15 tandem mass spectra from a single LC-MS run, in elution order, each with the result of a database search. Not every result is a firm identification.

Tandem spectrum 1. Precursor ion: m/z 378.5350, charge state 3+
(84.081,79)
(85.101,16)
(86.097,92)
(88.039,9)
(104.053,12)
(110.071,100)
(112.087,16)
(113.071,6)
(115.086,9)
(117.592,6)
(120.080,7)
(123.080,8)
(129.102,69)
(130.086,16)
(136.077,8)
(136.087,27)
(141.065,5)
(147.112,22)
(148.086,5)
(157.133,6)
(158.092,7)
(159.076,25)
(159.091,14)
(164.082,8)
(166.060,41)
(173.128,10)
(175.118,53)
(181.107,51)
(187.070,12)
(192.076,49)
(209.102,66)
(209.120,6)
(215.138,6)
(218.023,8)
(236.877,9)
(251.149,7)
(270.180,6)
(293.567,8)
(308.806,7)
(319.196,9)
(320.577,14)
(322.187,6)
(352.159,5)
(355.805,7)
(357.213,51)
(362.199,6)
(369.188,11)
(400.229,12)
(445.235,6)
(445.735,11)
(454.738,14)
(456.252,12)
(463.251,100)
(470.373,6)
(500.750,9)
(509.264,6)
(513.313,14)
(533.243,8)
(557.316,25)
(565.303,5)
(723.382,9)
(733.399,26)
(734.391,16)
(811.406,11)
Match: AHPDRPVWR (75%) or none of these (25%)
Observed mass: 1132.583 Da
Fragment ions:
y1+: 175.118
y4+: 557.316
y5++: 357.213
y7++: 463.251
b2+: 209.102
y1-NH3+: 158.092
y7-NH3++: 454.738
a2+: 181.107
internal PDR: 369.188
internal PDRPV: 565.303
immonium D: 88.039
immonium H: 110.071
immonium R-NH3: 112.087
immonium W: 159.091

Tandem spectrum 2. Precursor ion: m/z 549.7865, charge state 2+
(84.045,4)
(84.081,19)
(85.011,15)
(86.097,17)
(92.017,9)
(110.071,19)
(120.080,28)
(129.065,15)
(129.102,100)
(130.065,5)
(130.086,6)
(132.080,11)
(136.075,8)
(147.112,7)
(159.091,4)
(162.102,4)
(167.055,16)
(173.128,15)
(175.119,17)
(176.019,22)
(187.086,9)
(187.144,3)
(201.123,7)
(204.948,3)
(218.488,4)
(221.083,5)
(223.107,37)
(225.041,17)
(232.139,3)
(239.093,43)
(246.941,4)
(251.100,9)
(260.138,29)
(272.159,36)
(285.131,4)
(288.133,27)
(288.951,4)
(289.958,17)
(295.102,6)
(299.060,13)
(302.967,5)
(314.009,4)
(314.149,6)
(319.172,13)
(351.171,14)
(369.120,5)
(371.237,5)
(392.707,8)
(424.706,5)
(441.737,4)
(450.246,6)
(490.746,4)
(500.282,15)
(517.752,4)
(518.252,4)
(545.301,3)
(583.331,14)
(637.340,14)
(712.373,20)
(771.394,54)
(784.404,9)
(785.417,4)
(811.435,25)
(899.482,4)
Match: TWVEGHLTR (99%)
Formula: C49H75N15O14
Bond coverage: 4 of 8
Protein's organism: Nitrospira moscoviensis
Observed mass: 1097.558 Da
Order taken from the database: T1-W2, G5-T8
Fragment ions:
y1+: 175.119
y5+: 583.331
y6+: 712.373
y7+: 811.435
b2+: 288.133
y3-H2O+: 371.237
y8-NH3++: 490.746
a2+: 260.138
immonium E-H2O: 84.045
immonium L/I: 86.097
immonium H: 110.071
immonium W: 159.091

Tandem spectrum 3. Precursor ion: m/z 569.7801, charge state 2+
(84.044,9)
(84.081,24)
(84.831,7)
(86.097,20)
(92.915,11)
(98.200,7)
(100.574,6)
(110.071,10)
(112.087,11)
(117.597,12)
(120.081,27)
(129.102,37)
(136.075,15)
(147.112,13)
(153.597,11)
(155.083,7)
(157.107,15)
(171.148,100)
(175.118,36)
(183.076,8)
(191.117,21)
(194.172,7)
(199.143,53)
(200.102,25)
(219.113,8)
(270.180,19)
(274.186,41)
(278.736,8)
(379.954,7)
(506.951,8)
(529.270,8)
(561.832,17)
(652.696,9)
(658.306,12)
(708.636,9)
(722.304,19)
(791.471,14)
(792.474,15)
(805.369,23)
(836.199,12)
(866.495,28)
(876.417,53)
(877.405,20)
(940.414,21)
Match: VVAFEEAM[Oxidation]AR (90%)
Formula: C49H79N13O16S
Bond coverage: 4 of 9
Protein's organism: Nitrospira moscoviensis
Observed mass: 1137.546 Da
Order taken from the database: E5-A9
Fragment ions:
y1+: 175.118
y6+: 722.304
y8+: 940.414
b2+: 199.143
b3+: 270.180
y1-H2O+: 157.107
y5-CH4SO+: 529.270
y8-CH4SO+: 876.417
a2+: 171.148
immonium E-H2O: 84.044
immonium R-NH3: 112.087
immonium F: 120.081

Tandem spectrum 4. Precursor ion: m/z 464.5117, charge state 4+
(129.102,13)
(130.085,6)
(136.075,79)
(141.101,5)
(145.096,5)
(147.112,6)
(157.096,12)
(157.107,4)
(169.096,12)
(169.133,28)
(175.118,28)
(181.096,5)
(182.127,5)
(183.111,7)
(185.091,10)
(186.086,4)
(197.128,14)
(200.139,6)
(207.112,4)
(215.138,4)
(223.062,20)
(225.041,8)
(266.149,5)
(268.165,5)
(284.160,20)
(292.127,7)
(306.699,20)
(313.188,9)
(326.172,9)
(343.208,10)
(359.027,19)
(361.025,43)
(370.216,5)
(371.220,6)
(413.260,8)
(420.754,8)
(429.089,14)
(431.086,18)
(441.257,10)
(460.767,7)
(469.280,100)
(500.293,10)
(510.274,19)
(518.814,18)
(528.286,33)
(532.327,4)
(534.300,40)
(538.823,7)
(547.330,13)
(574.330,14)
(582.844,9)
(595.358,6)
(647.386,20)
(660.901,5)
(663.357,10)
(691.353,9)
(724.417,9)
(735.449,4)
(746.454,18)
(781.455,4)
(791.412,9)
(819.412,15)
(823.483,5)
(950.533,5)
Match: RVGGASYQVPVEIRPAR (99%)
Formula: C81H135N27O23
Bond coverage: 11 of 16
Protein's organism: Nitrospira moscoviensis
Observed mass: 1854.018 Da
Order taken from the database: R1-G4, I13-R14, P15-A16
Fragment ions:
y1+: 175.118
y3+: 343.208
y5++: 306.699
y6++: 371.220
y7++: 420.754
y8++: 469.280
y8+++: 313.188
y9++: 518.814
y10++: 582.844
b4+: 370.216
b5+: 441.257
b6+: 528.286
b7+: 691.353
b8+: 819.412
y1-H2O+: 157.107
y7-NH3+: 823.483
y8-NH3++: 460.767
y10-NH3++: 574.330
b6-H2O+: 510.274
a5+: 413.260
a6+: 500.293
a7+: 663.357
a8+: 791.412
internal VG-CO: 129.102
internal PA-CO: 141.101
internal VG: 157.096
internal PA: 169.096
internal VP-CO: 169.133
internal GGA: 186.086
internal VP: 197.128
internal YQ: 292.127
internal PVE: 326.172
internal PVEIR: 595.358
immonium Y: 136.075

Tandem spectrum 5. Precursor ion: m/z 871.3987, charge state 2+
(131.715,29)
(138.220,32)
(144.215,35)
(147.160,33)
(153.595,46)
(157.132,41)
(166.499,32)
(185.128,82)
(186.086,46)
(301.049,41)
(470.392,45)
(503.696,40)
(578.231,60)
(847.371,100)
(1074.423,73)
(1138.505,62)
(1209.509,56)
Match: LAVGQAQYSM[Oxidation]VC[Carbamidomethyl]NER (60%) or none of these (40%)
Observed mass: 1740.783 Da
Fragment ions:
y4+: 578.231
y8+: 1074.423
b2+: 185.128
y7-CH4SO+: 847.371
a2+: 157.132

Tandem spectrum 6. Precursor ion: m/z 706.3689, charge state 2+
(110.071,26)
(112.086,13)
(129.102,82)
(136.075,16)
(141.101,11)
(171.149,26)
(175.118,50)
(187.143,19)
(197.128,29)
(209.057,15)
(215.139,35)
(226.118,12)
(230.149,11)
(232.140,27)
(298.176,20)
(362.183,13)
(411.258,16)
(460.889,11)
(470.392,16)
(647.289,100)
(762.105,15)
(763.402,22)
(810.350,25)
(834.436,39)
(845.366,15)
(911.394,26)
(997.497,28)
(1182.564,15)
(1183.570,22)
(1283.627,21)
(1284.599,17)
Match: KTNAYAAFLQER (99%)
Formula: C63H98N18O19
Bond coverage: 6 of 11
Protein's organism: Nitrospira moscoviensis
Observed mass: 1410.723 Da
Order taken from the database: N3-A4, A7-E11
Fragment ions:
y1+: 175.118
y6+: 763.402
y7+: 834.436
y8+: 997.497
y10+: 1182.564
y11+: 1283.627
b2+: 230.149
immonium R-NH3: 112.086
immonium Y: 136.075

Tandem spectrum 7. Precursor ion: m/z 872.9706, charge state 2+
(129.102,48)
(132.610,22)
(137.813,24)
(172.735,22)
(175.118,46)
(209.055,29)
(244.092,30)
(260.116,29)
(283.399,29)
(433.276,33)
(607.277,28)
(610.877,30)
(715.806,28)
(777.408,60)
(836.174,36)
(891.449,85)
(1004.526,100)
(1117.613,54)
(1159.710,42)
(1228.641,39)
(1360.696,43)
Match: LGLTDQLINTNETGKK (90%)
Formula: C74H129N21O27
Bond coverage: 6 of 15
Protein's organism: Nitrospira moscoviensis
Observed mass: 1743.927 Da
Order taken from the database: L1-T4, D5-Q6, T10-E12, T13-K16
Fragment ions:
y4+: 433.276
y7+: 777.408
y8+: 891.449
y9+: 1004.526
y10+: 1117.613
y12+: 1360.696
y1-H2O+: 129.102
y11-NH3+: 1228.641
internal DQ: 244.092

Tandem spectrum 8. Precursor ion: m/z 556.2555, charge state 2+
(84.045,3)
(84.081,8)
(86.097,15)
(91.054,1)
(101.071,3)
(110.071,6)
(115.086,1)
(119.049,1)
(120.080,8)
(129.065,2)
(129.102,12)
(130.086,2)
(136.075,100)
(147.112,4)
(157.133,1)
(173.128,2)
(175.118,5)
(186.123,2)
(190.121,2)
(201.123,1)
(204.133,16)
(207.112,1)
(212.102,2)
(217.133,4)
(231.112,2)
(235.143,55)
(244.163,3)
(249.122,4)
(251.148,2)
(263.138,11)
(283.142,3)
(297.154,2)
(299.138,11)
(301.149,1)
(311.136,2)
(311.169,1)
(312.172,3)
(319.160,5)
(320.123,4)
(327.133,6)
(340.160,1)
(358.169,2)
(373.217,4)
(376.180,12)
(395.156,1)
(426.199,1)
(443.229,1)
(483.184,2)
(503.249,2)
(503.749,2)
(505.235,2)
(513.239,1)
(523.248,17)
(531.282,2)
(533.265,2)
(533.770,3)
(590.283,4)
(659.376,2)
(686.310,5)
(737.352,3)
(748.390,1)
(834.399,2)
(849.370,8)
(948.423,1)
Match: YVYYFGDGK (99%)
Formula: C55H70N10O15
Bond coverage: 7 of 8
Protein's organism: Nitrospira moscoviensis
Observed mass: 1110.496 Da
Order taken from the database: Y1-V2
Fragment ions:
y1+: 147.112
y2+: 204.133
y3+: 319.160
y4+: 376.180
y5+: 523.248
y6+: 686.310
y7+: 849.370
b2+: 263.138
b3+: 426.199
y1-H2O+: 129.102
y1-NH3+: 130.086
y2-H2O+: 186.123
y3-H2O+: 301.149
y4-H2O+: 358.169
y5-H2O+: 505.235
a2+: 235.143
internal YF-CO: 283.142
internal YY-CO: 299.138
internal YF: 311.136
internal FGD: 320.123
internal YY: 327.133
internal YFGD: 483.184
immonium K-NH3: 84.081
immonium F: 120.080
immonium Y: 136.075

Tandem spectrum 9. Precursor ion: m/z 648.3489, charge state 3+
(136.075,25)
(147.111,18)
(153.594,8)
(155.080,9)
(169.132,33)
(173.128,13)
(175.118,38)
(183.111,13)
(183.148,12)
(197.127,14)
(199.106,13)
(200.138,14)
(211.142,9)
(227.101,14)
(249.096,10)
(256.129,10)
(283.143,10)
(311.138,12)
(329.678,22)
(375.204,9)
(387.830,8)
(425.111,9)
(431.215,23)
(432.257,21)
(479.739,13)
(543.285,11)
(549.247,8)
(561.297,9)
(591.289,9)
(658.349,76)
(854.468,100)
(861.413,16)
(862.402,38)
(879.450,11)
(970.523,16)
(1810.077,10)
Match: QVAAHTGVDPLPVPEGSIR (90%)
Formula: C85H139N25O27
Bond coverage: 5 of 18
Protein's organism: Nitrospira moscoviensis
Observed mass: 1942.025 Da
Order taken from the database: Q1-L11, P12-V13, G16-I18
Fragment ions:
y1+: 175.118
y4+: 432.257
y5+: 561.297
y6+: 658.349
y6++: 329.678
y8+: 854.468
y5-H2O+: 543.285
b6-NH3+: 591.289
b9-H2O+: 861.413
b9-NH3+: 862.402
b9-H2O++: 431.215
b10-H2O++: 479.739
a2+: 200.138
internal PV-CO: 169.132
internal PL-CO: 183.148
internal PV: 197.127
internal PE-CO: 199.106
internal PL: 211.142
internal PE: 227.101

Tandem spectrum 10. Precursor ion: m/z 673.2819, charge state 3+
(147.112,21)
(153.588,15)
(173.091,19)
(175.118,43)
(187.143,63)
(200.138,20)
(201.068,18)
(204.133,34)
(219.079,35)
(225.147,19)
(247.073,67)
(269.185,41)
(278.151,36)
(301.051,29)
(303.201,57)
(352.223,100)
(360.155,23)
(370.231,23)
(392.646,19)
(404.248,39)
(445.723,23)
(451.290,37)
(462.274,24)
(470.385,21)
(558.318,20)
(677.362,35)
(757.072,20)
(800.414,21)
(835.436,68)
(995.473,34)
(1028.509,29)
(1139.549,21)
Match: MDLSSGSC[Carbamidomethyl]NAC[Carbamidomethyl]GTGGTALMK (90%)
Formula: C77H132N24O31S4
Bond coverage: 8 of 19
Protein's organism: Nitrospira moscoviensis
Observed mass: 2016.824 Da
Order taken from the database: M1-D2, S4-A10, G12-T13, G14-T16, A17-L18
Fragment ions:
y1+: 147.112
y2+: 278.151
y4+: 462.274
y7+: 677.362
y9+: 835.436
y10+: 995.473
b2+: 247.073
b3+: 360.155
a2+: 219.079

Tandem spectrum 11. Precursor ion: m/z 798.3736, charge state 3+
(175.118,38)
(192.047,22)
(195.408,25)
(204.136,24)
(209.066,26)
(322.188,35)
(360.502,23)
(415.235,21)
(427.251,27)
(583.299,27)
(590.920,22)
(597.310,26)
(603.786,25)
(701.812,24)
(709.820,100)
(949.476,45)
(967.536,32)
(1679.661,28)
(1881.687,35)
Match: TGVSLLGMTDPDAADHSHEANVR (60%) or none of these (40%)
Observed mass: 2392.099 Da
Fragment ions:
y1+: 175.118
y8+: 949.476
y11++: 603.786
y13++: 709.820
internal LLGM: 415.235

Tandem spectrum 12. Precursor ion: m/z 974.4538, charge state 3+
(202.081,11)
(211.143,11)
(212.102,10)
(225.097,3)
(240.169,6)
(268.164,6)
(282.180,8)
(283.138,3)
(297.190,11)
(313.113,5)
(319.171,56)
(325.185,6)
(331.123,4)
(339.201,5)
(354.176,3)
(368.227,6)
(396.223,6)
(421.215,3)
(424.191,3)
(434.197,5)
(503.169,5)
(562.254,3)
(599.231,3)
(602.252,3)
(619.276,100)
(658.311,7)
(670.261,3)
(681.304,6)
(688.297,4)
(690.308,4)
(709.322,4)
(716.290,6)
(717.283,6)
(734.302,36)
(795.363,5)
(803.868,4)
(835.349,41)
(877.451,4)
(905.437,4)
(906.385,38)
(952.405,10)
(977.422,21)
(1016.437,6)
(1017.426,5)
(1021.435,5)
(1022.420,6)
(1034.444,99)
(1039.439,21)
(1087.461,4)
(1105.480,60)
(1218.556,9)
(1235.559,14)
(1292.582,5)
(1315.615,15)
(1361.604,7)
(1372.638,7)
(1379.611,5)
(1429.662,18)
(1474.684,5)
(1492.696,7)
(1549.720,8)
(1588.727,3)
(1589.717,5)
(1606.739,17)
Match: unidentified
Observed mass: 2920.340 Da

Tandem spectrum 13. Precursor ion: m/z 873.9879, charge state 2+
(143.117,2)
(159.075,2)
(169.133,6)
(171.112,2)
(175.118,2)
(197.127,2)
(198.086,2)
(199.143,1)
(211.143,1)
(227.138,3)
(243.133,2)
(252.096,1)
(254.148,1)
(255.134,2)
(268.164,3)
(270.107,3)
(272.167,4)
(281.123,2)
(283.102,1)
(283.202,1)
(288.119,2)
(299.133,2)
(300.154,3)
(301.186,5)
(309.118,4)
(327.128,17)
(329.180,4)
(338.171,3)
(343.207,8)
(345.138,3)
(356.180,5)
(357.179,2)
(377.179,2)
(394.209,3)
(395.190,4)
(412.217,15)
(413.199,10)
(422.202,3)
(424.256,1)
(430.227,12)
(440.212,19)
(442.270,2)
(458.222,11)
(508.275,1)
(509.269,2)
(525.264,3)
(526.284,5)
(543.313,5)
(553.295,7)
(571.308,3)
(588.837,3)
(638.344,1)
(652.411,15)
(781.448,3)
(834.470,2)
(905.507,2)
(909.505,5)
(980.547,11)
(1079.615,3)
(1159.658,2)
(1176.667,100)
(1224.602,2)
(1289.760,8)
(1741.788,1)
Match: EGTGLIPVAQEPLVAPR (99%)
Formula: C78H131N21O24
Bond coverage: 13 of 16
Protein's organism: Nitrospira moscoviensis
Observed mass: 1745.961 Da
Order taken from the database: E1-T3, P12-L13
Fragment ions:
y1+: 175.118
y2+: 272.167
y3+: 343.207
y4+: 442.270
y6+: 652.411
y7+: 781.448
y8+: 909.505
y9+: 980.547
y10+: 1079.615
y11+: 1176.667
y11++: 588.837
y12+: 1289.760
b3+: 288.119
b4+: 345.138
b5+: 458.222
b6+: 571.308
b3-H2O+: 270.107
b4-H2O+: 327.128
b5-H2O+: 440.212
b6-H2O+: 553.295
a2+: 159.075
a5+: 430.227
a6+: 543.313
internal GL-CO: 143.117
internal PV-CO: 169.133
internal GL: 171.112
internal PV: 197.127
internal IP: 211.143
internal PVA: 268.164
internal GTGL: 329.180
internal PVAQE: 525.264

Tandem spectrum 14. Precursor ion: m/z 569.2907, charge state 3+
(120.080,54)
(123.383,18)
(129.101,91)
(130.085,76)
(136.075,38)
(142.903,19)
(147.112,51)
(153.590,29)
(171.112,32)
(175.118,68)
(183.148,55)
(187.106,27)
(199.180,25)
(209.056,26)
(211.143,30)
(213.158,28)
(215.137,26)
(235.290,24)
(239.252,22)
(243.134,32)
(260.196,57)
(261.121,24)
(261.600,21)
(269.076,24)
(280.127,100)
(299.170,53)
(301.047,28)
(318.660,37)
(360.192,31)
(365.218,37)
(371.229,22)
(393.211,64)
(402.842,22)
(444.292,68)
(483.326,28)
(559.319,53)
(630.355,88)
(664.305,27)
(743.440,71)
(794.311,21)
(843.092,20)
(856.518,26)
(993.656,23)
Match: unknown
Observed mass: 1704.850 Da

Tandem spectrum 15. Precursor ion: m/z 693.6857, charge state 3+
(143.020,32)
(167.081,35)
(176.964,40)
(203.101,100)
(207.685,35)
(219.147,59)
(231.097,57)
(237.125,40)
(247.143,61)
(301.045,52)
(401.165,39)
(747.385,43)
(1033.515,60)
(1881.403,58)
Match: TESTLSNTLVSAQSLADDVK (60%) or none of these (40%)
Observed mass: 2078.035 Da
Fragment ions:
y7+: 747.385
y10+: 1033.515
b2+: 231.097
b4-H2O+: 401.165
a2+: 203.101

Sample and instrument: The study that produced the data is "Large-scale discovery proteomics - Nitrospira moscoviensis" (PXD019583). Organism of origin: Nitrospira moscoviensis. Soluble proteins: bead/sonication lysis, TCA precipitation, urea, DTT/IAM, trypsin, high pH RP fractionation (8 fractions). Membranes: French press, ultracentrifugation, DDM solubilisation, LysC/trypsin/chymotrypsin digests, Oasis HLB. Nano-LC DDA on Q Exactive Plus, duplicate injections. The sample: run type: fraction series; strain: M-1; genome: NZ_CP011801.1; material: cells; medium: NOB mineral salts medium with nitrite; setting: membrane bioreactor, steady state; extract: soluble protein fraction, high pH reversed-phase fractionated; fraction: high pH fraction 4. The digesting enzyme was trypsin.